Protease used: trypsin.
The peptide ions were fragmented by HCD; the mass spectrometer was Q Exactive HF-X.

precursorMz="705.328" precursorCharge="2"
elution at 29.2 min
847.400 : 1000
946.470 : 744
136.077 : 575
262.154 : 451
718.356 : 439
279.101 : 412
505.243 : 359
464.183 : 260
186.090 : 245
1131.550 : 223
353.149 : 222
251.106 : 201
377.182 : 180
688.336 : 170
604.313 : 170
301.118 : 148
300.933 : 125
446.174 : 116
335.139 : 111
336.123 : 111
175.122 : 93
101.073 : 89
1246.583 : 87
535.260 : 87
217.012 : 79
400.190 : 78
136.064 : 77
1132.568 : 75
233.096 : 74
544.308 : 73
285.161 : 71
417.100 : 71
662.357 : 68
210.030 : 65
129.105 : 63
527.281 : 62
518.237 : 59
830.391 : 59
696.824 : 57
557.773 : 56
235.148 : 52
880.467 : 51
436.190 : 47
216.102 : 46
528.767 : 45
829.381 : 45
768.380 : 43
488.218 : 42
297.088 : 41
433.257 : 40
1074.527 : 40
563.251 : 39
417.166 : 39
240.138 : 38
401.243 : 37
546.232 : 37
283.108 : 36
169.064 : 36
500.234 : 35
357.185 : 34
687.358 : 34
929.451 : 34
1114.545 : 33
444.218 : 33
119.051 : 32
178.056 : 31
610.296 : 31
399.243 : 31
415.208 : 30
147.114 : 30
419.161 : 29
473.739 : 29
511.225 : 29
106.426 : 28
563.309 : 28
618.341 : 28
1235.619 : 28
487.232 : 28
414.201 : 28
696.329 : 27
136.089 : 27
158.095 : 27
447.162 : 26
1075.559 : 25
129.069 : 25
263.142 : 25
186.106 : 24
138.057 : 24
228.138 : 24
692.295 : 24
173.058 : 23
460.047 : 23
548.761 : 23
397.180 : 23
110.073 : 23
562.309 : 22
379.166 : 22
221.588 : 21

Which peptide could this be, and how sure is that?
YDGQVENVQDSR (99%)

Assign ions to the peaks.
101.073 imm(Q) | 136.077 imm(Y) | 158.095 y1-NH3 | 173.058 internal DG | 175.122 y1 | 186.090 internal GQ | 228.138 internal QV | 251.106 a2 | 262.154 y2 | 279.101 b2 | 285.161 internal GQV | 301.118 internal DGQ | 336.123 b3 | 377.182 y3 | 400.190 internal DGQV | 414.201 internal GQVE | 436.190 a4 | 446.174 b4-H2O | 464.183 b4 | 473.739 y8++ | 487.232 y4-H2O | 488.218 y4-NH3 | 505.243 y4 | 528.767 y9-H2O++ | 535.260 a5 | 546.232 b5-NH3 | 563.251 b5 | 604.313 y5 | 692.295 b6 | 718.356 y6 | 847.400 y7 | 929.451 y8-NH3 | 946.470 y8 | 1074.527 y9 | 1131.550 y10 | 1246.583 y11